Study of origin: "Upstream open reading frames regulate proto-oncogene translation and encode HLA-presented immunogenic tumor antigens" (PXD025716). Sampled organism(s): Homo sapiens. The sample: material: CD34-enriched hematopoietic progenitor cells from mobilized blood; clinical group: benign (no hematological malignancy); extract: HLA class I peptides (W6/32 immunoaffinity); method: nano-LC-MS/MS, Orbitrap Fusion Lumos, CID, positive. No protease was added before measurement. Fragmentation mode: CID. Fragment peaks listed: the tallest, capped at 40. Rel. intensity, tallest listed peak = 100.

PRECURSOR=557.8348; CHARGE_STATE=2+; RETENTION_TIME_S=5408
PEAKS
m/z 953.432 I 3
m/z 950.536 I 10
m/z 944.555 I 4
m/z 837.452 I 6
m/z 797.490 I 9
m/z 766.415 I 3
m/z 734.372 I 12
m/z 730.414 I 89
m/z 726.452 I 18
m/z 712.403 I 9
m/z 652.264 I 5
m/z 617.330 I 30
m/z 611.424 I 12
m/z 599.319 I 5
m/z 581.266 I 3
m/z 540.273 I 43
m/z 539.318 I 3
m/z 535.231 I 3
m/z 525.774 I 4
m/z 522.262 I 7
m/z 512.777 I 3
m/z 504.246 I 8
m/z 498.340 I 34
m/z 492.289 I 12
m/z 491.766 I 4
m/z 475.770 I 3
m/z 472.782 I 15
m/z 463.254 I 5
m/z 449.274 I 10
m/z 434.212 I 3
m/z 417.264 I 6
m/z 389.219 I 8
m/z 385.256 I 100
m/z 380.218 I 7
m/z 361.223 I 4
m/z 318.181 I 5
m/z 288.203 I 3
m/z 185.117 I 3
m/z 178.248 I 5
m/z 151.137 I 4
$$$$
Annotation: {"y3": 385.256, "b7": 730.414, "y4": 498.340, "b6": 617.330, "y6": 726.452, "y8 2+": 472.782, "b9 2+": 492.289, "y5": 611.424, "y7": 797.490, "b7-H2O": 712.403, "b5": 504.246, "b4": 389.219, "b6-H2O": 599.319, "b3": 318.181, "y8": 944.555, "a4": 361.223, "y2": 288.203}
Putative peptide: GLFADLLPRL
Confidence: 99%
Close rivals: none found
Modified residues: none | Calculated monoisotopic mass: 1113.6546 Da | Bond coverage: 8 of 9